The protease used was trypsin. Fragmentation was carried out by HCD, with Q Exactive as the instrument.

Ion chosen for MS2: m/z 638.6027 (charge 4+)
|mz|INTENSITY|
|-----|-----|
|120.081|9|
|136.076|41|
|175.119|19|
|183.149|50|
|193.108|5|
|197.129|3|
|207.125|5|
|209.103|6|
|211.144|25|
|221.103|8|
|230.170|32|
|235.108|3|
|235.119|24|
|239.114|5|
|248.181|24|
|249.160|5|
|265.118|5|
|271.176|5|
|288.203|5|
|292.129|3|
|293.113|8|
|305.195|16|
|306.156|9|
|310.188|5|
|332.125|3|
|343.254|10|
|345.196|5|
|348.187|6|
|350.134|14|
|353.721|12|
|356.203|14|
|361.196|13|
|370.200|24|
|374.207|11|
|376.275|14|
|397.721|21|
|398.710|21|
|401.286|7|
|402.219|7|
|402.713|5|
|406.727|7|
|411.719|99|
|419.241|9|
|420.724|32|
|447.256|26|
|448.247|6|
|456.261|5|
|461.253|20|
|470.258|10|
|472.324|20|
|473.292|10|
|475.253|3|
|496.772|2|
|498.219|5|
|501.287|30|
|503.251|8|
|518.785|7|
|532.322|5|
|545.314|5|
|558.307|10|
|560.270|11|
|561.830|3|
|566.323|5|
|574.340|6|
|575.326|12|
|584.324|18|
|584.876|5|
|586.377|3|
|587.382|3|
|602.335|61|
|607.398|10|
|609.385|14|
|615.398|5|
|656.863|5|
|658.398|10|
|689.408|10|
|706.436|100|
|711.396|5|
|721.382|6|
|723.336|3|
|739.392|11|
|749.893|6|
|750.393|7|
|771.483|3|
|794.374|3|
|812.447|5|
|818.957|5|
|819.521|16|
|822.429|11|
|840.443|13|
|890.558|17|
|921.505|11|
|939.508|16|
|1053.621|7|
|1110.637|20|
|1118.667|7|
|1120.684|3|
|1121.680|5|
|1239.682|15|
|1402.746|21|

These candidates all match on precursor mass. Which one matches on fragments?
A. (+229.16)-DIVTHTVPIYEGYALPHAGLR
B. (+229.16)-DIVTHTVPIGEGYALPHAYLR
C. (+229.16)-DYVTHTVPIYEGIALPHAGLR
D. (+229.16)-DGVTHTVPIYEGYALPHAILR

Choice D, (+229.16)-DGVTHTVPIYEGYALPHAILR. Matches among the b and y ions: 4 for A, 4 for B, 3 for C and 29 for D.

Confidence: 99%
Fragment ions: 706.436 (y6), 411.719 (b6-H2O++), 602.335 (b4), 183.149 (int. PI-CO), 136.076 (immonium Y), 420.724 (b6++), 230.170 (whole tag), 501.287 (b3), 211.144 (int. PI), 370.200 (b5++), 235.119 (int. PH), 1402.746 (y12), 472.324 (y4), 461.253 (b7-H2O++), 1110.637 (y10), 175.119 (y1), 584.324 (b4-H2O), 890.558 (y8), 305.195 (y5++), 819.521 (y7), 939.508 (b7), 1239.682 (y11), 350.134 (int. YEG), 609.385 (y5), 361.196 (b5-H2O++), 840.443 (b6), 575.326 (b9++), 353.721 (y6++), 822.429 (b6-H2O), 921.505 (b7-H2O), 560.270 (int. PIYEG), 374.207 (int. PIY), 739.392 (b5), 470.258 (b7++), 473.292 (a3), 689.408 (y6-NH3), 419.241 (int. ALPH), 306.156 (int. PHA), 221.103 (int. TH-H2O), 293.113 (int. YE), 503.251 (int. PIYE), 402.219 (b2), 1053.621 (y9), 518.785 (b8++), 401.286 (y3), 750.393 (b12++ isotope), 209.103 (int. HA), 574.340 (a4), 749.893 (b12++), 721.382 (b11++), 207.125 (int. PH-CO), 239.114 (int. TH), 566.323 (b9-H2O++), 711.396 (a5), 345.196 (b1), 532.322 (int. PHAIL), 656.863 (b10++), 812.447 (a6), 265.118 (int. YE-CO), 271.176 (y2-NH3), 288.203 (y2), 723.336 (int. PIYEGY), 292.129 (int. GYA), 235.108 (int. YA), 197.129 (int. VP), 332.125 (int. YEG-H2O)